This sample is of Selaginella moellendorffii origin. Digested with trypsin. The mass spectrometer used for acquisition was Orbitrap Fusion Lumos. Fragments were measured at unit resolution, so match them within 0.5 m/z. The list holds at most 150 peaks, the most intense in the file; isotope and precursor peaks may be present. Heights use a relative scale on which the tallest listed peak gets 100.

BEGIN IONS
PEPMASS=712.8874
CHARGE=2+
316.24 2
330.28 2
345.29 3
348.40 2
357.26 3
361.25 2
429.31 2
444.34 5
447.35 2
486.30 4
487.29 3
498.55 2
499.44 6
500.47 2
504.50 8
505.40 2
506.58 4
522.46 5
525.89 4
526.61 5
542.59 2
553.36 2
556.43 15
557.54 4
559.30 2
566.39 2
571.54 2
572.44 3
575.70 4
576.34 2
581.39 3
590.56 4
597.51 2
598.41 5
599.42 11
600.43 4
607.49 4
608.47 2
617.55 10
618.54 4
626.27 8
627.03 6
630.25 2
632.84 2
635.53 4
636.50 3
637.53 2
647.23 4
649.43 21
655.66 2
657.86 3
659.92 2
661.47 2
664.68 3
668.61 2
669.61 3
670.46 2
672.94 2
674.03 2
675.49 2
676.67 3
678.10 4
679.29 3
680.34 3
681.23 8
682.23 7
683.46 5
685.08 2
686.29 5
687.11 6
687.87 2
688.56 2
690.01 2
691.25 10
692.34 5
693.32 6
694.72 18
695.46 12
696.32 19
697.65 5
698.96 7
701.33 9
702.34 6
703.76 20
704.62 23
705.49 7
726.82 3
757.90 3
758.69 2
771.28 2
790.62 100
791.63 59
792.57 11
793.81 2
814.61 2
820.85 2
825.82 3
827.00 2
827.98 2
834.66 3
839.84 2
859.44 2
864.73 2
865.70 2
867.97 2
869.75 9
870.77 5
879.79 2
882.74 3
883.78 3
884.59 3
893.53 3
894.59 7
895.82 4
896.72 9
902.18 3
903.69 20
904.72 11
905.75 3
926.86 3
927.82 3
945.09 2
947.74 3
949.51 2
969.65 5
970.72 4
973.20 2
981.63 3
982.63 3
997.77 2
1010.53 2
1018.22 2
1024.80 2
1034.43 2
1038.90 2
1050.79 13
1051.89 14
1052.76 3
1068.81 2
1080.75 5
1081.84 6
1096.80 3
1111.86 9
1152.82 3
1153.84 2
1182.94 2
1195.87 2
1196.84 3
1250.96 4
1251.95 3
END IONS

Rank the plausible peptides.
* SSTVFLPHGPGAVR 99%

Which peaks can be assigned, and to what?
345.29 [y3] | 499.44 [y5] | 556.43 [y6] | 790.62 [y8] | 903.69 [y9] | 1050.79 [y10] | 522.46 [b5] | 635.53 [b6] | 869.75 [b8] | 1080.75 [b11] | 504.50 [b5-H2O] | 607.49 [a6] | 626.27 [y12^2+ or b13^2+] | 500.47 [y5 isotope] | 505.40 [b5-H2O isotope] | 557.54 [y6 isotope] | 791.63 [y8 isotope] | 870.77 [b8 isotope] | 904.72 [y9 isotope]

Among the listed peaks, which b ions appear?
b5, b6, b8 and b11.

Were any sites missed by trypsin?
Zero missed sites.